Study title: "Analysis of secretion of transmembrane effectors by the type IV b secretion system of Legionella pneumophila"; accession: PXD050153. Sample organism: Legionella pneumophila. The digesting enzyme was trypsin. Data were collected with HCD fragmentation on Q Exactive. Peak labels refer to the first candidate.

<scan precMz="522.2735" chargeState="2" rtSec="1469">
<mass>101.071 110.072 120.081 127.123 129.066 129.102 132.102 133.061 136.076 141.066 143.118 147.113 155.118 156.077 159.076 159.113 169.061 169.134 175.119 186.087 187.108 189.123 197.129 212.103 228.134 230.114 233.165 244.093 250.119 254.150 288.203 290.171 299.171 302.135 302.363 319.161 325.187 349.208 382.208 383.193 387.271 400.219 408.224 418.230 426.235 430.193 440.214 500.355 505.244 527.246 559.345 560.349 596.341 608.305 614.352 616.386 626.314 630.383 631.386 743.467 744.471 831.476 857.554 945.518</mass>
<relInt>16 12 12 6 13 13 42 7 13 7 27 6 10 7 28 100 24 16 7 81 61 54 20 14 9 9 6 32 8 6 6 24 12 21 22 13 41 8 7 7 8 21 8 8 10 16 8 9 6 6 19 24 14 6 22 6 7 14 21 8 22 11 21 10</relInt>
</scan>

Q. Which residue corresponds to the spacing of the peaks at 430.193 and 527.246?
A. The spacing comes out at 97.053. That corresponds to proline (P), residue mass 97.053.

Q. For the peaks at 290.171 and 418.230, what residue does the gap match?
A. Taking the difference yields 128.059, in agreement with glutamine (Q), residue mass 128.059.

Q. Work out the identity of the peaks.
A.
ion	m/z
y1	132.102
y2	189.123
y3	290.171
y4	418.230
y6	614.352
b2	187.108
b3	302.135
b4	430.193
b5	527.246
b6	626.314
y4-H2O	400.219
y6-H2O	596.341
b6-H2O	608.305
a2	159.113
internal QPV	325.187
internal PVQT	426.235
internal VDQP	440.214
imm(Q)	101.071

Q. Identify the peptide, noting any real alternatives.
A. SVDQPVQTGL (prob. 99%)